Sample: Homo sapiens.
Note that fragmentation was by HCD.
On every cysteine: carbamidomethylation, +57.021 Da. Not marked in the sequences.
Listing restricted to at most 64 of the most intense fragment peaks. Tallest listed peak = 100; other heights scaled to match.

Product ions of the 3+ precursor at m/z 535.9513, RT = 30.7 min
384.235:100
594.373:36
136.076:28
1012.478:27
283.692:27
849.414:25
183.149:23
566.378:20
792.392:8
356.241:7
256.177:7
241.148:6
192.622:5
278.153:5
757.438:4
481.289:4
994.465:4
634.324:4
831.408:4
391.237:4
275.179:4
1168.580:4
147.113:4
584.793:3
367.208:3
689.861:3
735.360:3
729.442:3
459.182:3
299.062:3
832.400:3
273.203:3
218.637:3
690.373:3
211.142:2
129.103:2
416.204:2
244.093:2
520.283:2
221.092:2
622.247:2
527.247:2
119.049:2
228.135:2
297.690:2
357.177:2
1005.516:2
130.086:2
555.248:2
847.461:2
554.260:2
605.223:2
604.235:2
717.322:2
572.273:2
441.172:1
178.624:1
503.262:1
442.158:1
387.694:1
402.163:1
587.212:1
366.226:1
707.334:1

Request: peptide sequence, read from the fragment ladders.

Converting the precursor at m/z 535.9513 (3+) to neutral mass gives 1604.832 Da.

The y ions, taken from the C-terminus, build up from water plus a proton (19.018):
y1 147.113: +128.095 = K
y2 278.153: +131.040 = M
y3 391.237: +113.084 = L/I
y4 520.283: +129.046 = E
y5 634.324: +114.041 = N
y7 792.392: +158.068 = a gap (could be A + S, or G + T, in either order)
y8 849.414: +57.022 = G
y9 1012.478: +163.064 = Y
MH+ - last y ion: 593.36 = an unassigned stretch

The b series goes from the N-terminus, and its starting value is a proton (1.007):
b2 256.177: +255.170 = a gap (could be R + V, in either order)
b3 384.235: +128.058 = Q
b4 481.289: +97.054 = P
b5 594.373: +113.084 = L/I
b6 757.438: +163.065 = Y

From these steps alone: [255.170 Da]QPLYG[158.068 Da]NELMK. Read L as L or I.

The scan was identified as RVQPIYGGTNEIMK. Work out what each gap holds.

- RV: calculated 255.170, observed 255.170
- GT: calculated 158.069, observed 158.068
Total: 1604.834 Da calculated, 1604.832 Da from the precursor.

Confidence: firm, 99%
What each peak is:
y_1-H2O 129.103
y_1-NH3 130.086
imm. Y 136.076
y_1 147.113
b_3++ 192.622
internal-YG 221.092
internal-VQ 228.135
b_4++ 241.148
internal-NE 244.093
b_2 256.177
y_2 278.153
b_5++ 297.690
a_3 356.241
internal-NEI 357.177
b_3-H2O 366.226
b_3-NH3 367.208
b_3 384.235
y_7-H2O++ 387.694
y_3 391.237
internal-GTNE 402.163
y_8-H2O++ 416.204
b_4 481.289
y_4 520.283
a_5 566.378
b_5 594.373
y_5 634.324
a_6 729.442
b_6 757.438
y_7 792.392
y_8-H2O 831.408
y_8 849.414
y_9-H2O 994.465
y_9 1012.478